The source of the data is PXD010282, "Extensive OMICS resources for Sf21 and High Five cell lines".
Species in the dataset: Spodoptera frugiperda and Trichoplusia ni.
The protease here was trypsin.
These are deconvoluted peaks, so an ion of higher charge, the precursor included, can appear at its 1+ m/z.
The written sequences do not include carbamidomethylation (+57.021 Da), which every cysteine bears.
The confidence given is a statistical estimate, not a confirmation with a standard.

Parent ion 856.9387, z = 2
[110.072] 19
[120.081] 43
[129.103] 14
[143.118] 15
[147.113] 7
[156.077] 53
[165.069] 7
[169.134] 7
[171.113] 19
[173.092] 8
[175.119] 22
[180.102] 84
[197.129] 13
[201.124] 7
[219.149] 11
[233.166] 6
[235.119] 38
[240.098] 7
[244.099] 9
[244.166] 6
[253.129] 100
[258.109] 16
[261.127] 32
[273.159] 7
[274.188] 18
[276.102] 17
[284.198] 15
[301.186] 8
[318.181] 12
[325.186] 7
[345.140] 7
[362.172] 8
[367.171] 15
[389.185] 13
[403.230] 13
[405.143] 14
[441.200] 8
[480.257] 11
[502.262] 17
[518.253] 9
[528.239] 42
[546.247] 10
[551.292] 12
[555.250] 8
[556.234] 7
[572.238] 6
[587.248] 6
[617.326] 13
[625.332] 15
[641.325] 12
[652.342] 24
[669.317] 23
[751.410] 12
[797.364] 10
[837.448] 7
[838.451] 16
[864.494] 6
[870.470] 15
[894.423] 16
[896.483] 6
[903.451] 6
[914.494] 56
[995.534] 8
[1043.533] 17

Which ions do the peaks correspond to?
110.072 H immonium; 156.077 y1; 197.129 b2-CH4SO; 235.119 y2-H2O; 253.129 y2; 261.127 b2; 325.186 b3-CH4SO; 345.140 QES internal; 367.171 y3; 389.185 b3; 405.143 M[Oxidation]QE internal; 480.257 y4; 551.292 y5; 587.248 b5-H2O; 652.342 y6; 751.410 y7; 864.494 y8; 995.534 y9; 1043.533 b9-H2O

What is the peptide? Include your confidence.
IM[Oxidation]QESLMLVTALNPH
Match confidence: high, 99%

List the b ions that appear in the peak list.
b2 and b3.

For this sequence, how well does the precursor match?
From the calculated m/z, 856.9391, an error of -0.5 ppm follows.

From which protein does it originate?
fumarate hydratase (LOC118267378, A0A9R0EIQ5, Spodoptera frugiperda), residues 437 to 451 (not unique: other genes encoding it, 1).

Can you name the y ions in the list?
y1, y2, y3, y4, y5, y6, y7, y8 and y9.